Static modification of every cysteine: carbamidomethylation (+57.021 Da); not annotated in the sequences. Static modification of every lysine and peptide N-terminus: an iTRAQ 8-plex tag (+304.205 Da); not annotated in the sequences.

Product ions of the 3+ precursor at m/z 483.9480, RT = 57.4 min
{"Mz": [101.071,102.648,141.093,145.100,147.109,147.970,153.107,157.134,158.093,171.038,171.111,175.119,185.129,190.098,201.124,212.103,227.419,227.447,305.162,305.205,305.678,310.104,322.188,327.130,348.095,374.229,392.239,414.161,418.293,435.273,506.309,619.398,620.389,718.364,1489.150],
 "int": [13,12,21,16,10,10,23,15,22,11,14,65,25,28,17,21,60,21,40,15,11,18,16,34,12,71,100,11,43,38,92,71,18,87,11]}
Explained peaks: y1 +R = 175.119, y2 +F = 322.188, y3 +L = 435.273, y4 +A = 506.309, y5 +L = 619.398, b4 = 718.364, y1-NH3 = 158.093, y2-NH3 = 305.162, int. LA-CO = 157.134, int. LA = 185.129, int. PN = 212.103, int. PND = 327.130
First choice: SPNDLLALFR (99%)
Molecular formula: C59[13C]7H108N17[15N]O18; Matched intensity: 48%; Backbone bonds with an ion: 6 of 9; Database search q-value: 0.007; Observed mass: 1448.822 Da; Residues whose order the peaks leave open: S1-D4

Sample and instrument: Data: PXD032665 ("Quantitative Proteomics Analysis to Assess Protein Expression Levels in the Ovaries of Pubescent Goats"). Taxon: Capra hircus. Recorded for this sample: strain: Anhui white goat; material: ovary; itraq mix: prepubertal and pubertal ovaries. Protein cleavage by trypsin. The instrument in this experiment was Q Exactive HF.